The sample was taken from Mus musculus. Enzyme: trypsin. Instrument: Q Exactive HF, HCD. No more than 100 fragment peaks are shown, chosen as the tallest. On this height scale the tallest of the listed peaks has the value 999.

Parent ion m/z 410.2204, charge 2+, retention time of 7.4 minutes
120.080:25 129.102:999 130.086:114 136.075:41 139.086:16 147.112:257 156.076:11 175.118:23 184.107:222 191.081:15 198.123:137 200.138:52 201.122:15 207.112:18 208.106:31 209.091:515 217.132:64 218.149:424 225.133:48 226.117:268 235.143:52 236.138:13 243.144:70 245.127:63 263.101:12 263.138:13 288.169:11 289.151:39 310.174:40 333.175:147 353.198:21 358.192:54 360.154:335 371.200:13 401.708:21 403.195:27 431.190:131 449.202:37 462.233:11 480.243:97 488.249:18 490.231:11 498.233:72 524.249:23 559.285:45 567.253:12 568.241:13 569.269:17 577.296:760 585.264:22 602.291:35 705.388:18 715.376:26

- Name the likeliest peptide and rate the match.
  NKPFDAK
Match probability: 0.99

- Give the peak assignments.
  120.080 is Imm-F, 129.102 is y1-H2O+, 130.086 is y1-NH3+, 147.112 is y1+, 200.138 is y2-H2O+, 201.122 is y2-NH3+, 217.132 is int(PF-CO), 218.149 is y2+, 225.133 is b2-H2O+, 226.117 is b2-NH3+, 243.144 is b2+, 245.127 is int(PF), 263.101 is int(FD), 289.151 is y5++, 333.175 is y3+, 353.198 is y6++, 360.154 is int(PFD), 401.708 is precursor-NH3++, 431.190 is int(PFDA), 462.233 is y4-H2O+, 480.243 is y4+, 488.249 is int(KPFD), 559.285 is y5-H2O+, 577.296 is y5+, 585.264 is b5-NH3+, 602.291 is b5+, 705.388 is y6+

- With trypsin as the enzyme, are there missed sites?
  No site was missed.

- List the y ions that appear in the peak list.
  y1, y2, y3, y4, y5 and y6.